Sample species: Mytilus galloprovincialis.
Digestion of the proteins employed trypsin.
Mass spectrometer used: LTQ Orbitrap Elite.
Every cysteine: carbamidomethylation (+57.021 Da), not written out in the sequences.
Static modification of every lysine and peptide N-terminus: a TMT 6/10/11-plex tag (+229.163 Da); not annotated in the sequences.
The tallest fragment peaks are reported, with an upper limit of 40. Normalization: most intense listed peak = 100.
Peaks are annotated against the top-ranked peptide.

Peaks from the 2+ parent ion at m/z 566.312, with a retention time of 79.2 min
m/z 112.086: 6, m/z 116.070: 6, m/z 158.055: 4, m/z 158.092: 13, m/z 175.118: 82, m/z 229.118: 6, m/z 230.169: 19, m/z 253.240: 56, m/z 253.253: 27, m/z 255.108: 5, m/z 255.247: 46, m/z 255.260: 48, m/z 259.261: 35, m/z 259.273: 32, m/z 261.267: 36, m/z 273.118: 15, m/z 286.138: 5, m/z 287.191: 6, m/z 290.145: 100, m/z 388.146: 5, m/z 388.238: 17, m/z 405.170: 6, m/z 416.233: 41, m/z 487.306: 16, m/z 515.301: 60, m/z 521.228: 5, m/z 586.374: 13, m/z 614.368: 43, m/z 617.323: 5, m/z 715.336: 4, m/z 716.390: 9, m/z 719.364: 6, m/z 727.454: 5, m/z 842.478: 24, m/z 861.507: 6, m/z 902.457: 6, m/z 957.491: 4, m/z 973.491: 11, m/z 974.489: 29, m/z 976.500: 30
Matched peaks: 290.145 (y2); 175.118 (y1); 515.301 (b3); 614.368 (b4); 416.233 (b2); 842.478 (b6); 230.169 (whole tag); 388.238 (a2); 487.306 (a3); 273.118 (y2-NH3); 158.092 (y1-NH3); 586.374 (a4); 716.390 (y6); 229.118 (EV internal); 287.191 (b1); 405.170 (y3); 112.086 (Imm-R-NH3); 617.323 (y5); 388.146 (y3-NH3); 727.454 (b5)
ID: GEVVIDDR
Probability: 0.99
Also possible: none close
Modified residues: only the fixed ones | Monoisotopic mass: 1130.6134 Da | Intensity explained: 55% | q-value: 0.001 | Protein match: Prolyl-tRNA synthetase (MGAL_10B062011, A0A8B6EXV2) | Residues: 240-247 | Taxon: Mytilus galloprovincialis